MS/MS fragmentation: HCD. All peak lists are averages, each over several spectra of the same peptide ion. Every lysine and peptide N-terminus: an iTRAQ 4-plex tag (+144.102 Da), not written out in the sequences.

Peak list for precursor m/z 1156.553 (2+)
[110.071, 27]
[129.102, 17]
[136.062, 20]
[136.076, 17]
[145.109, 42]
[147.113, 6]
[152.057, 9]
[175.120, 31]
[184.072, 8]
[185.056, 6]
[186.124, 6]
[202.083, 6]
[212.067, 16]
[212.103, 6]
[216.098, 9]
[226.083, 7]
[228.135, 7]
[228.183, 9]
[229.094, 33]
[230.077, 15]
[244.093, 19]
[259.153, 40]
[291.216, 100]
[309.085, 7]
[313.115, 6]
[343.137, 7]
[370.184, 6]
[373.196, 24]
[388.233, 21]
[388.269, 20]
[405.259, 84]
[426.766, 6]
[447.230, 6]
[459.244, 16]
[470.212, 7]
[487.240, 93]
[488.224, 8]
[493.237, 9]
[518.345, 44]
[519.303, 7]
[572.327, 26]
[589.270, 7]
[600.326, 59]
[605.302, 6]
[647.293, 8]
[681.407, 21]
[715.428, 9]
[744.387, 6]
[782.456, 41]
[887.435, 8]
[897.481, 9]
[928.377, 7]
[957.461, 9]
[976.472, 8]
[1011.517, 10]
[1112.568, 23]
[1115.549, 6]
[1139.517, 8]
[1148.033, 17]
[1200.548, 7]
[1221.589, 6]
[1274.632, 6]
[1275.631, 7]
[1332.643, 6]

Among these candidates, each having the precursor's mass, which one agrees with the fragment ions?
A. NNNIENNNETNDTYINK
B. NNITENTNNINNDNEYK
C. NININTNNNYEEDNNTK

Final answer: A, NNNIENNNETNDTYINK.

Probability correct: 99%
Peak labels: 136.076 Y immonium; 145.109 tag ion; 202.083 int(ND-CO); 216.098 int(TN); 226.083 int(EN-H2O); 228.135 int(NI); 229.094 int(NN); 230.077 int(ND); 244.093 int(EN); 259.153 b1; 291.216 y1; 343.137 int(NNN); 373.196 b2; 388.233 y2-NH3; 405.259 y2; 459.244 a3; 470.212 b3-NH3; 487.240 b3; 493.237 int(DTYI); 518.345 y3; 572.327 a4; 600.326 b4; 681.407 y4; 782.456 y5; 897.481 y6; 957.461 b7; 1011.517 y7; 1112.568 y8; 1148.033 p-NH3++; 1200.548 b9